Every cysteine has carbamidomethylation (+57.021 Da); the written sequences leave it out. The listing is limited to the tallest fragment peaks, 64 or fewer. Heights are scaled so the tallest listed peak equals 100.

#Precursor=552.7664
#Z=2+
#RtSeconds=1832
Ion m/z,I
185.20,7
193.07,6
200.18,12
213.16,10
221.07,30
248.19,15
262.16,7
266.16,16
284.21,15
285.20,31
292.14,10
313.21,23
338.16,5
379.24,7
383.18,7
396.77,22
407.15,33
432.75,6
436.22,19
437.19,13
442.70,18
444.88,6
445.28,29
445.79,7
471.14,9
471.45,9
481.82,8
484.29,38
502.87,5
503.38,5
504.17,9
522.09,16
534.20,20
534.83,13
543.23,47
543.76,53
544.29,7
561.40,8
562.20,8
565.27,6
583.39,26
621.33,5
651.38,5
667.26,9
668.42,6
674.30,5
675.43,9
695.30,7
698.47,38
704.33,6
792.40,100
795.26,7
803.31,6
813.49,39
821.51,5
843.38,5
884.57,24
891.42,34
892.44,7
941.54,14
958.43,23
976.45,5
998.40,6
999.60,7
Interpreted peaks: 284.21 [y2] | 383.18 [y3] | 484.29 [y4] | 583.39 [y5] | 698.47 [y6] | 813.49 [y7] | 884.57 [y8] | 442.70 [y8^2] | 941.54 [y9] | 471.45 [y9^2] | 221.07 [b2] | 292.14 [b3] | 407.15 [b4] | 522.09 [b5] | 621.33 [b6] | 821.51 [b8] | 958.43 [b9] | 266.16 [y2-18] | 504.17 [b5-18] | 704.33 [b7-18] | 803.31 [b8-18] | 193.07 [a2] | 379.24 [a4] | 543.76 [precursor-18^2]
Peptide: YGADDVTVHK
Conf.: secure
PTMs: none
Calculated monoisotopic mass: 1103.5247 Da
Intensity explained: 45%
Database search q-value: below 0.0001
Order not shown by the fragments: none

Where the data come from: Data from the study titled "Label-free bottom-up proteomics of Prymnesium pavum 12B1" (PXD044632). The biological source of the sample is Prymnesium parvum. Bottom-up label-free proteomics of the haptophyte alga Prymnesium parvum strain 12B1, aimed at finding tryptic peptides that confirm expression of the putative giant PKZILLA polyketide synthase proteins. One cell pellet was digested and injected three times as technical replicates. Experimental condition: strain: 12B1; material: lyophilized cell pellet; extract: tryptic peptides (urea/SDS lysate). Digested with trypsin. The instrument was Orbitrap Fusion, and the fragmentation method was CID. The fragment scans are low resolution (about ±0.5 m/z).